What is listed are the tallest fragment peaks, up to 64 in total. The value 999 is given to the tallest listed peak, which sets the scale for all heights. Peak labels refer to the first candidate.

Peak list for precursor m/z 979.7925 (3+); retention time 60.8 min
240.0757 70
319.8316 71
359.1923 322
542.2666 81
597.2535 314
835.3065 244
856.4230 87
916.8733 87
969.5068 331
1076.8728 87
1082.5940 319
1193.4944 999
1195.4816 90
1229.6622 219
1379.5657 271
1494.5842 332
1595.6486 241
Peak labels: y3 +PDK = 359.1923, y10 = 1193.4944, y10^2 = 597.2535, y12 +GE = 1379.5657, y13 +D = 1494.5842, y14 +T = 1595.6486, b8 = 856.4230, b9 +I = 969.5068, b10 +I = 1082.5940, b11 +F = 1229.6622, internal PIEAM = 542.2666
Best match: ADKPIEAMIIFLTDGEPNYEESDPDK
Estimated probability: 0.90
Mods: none
Molecular formula: C129H197N29O47S
Precursor error: -2.7 ppm
Cleavages seen: 9 of 25
Protein match: Inter-alpha-trypsin inhibitor heavy chain H4-like (NEZAVI_LOCUS9453, A0A9P0HD59)
Protein positions: 400-425
Protein's organism: Nezara viridula

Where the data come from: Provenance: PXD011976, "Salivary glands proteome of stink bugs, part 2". The sample was sourced from Nezara viridula. Recorded for this sample: material: salivary glands; sex and stage: mature female; extract: soluble protein extract, trypsin digest. Proteolysis was carried out with trypsin. For these measurements the instrument was Q Exactive Plus.